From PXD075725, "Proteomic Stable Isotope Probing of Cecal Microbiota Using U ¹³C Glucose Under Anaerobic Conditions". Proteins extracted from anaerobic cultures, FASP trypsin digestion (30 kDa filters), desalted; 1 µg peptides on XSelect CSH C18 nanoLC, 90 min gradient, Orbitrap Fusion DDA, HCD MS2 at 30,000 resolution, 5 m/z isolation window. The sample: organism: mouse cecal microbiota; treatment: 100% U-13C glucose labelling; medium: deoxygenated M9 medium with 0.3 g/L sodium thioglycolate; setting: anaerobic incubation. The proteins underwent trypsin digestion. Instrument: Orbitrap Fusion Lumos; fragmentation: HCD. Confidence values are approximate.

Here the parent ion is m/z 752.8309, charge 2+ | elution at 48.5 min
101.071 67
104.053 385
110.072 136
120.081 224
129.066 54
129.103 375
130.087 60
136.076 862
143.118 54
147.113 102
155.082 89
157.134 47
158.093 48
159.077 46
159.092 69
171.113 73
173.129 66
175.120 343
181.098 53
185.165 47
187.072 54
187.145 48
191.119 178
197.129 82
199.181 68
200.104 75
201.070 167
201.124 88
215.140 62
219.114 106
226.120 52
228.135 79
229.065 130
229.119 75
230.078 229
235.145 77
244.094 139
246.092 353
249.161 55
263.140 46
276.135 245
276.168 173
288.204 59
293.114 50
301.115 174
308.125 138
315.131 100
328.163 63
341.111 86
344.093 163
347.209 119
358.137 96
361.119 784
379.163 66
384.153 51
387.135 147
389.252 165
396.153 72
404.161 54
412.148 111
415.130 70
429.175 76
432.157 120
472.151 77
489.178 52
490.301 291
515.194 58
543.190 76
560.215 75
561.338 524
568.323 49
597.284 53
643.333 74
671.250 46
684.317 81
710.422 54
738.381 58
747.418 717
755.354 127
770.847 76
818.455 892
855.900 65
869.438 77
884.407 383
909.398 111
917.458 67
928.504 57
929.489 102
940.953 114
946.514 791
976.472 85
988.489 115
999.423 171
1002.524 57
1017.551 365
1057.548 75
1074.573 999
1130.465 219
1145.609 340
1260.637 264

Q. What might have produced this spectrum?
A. AFGVMDEAAGM(ox)AYR
Assignment confidence: secure

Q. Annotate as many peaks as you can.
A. [(175.120, "y1 +R"), (684.317, "y6"), (755.354, "y7 +A"), (999.423, "y9 +DE"), (1130.465, "y10 +M"), (219.114, "b2 +AF"), (276.135, "b3 +G"), (158.093, "y1-17"), (191.119, "a2"), (200.104, "int(AAG)"), (104.053, "immonium M"), (120.081, "immonium F"), (136.076, "immonium Y")]
Probably co-isolated: MNDAGAQAWATLTR, 2+, precursor 753.36. Ions: b2 246.092, y2 276.168, b3 361.119, y3 389.252, b4 432.157, b5 489.178, y4 490.301, b6 560.215, y5 561.338, y6 747.418, y7 818.455, y8 946.514, y9 1017.551, y10 1074.573, y11 1145.609, y12 1260.637